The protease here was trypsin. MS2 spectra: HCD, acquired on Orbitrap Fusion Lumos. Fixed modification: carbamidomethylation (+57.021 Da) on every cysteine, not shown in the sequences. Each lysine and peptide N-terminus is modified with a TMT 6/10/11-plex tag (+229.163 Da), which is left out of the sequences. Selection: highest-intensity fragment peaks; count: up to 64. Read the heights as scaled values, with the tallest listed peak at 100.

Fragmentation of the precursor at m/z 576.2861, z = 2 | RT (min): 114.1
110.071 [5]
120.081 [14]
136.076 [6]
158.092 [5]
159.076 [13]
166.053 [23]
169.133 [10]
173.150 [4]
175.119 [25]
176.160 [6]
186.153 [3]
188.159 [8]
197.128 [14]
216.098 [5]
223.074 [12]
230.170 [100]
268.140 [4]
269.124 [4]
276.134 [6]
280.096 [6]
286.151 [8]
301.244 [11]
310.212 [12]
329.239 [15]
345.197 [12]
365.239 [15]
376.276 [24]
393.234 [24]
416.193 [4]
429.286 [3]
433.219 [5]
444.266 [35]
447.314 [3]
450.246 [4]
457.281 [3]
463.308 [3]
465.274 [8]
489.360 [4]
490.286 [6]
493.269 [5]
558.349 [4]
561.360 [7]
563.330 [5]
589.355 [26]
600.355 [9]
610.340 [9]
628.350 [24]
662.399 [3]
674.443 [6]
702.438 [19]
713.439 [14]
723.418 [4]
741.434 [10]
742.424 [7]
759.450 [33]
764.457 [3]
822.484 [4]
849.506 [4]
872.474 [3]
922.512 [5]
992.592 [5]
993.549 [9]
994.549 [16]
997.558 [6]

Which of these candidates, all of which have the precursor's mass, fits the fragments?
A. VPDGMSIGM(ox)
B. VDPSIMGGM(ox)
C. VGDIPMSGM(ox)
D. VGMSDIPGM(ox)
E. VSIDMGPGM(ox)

B, i.e. VDPSIMGGM(ox). In terms of matched b and y ions, the counts are 3 for A, 8 for B, 3 for C, 4 for D and 3 for E.

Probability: 0.99
What each peak is:
- 159.076: y2-64
- 166.053: y1
- 216.098: y3-64
- 223.074: y2
- 230.170: tag ion
- 280.096: y3
- 301.244: a1
- 329.239: b1
- 444.266: b2
- 600.355: a4
- 610.340: b4-18
- 628.350: b4
- 713.439: a5
- 723.418: b5-18
- 741.434: b5
- 872.474: b6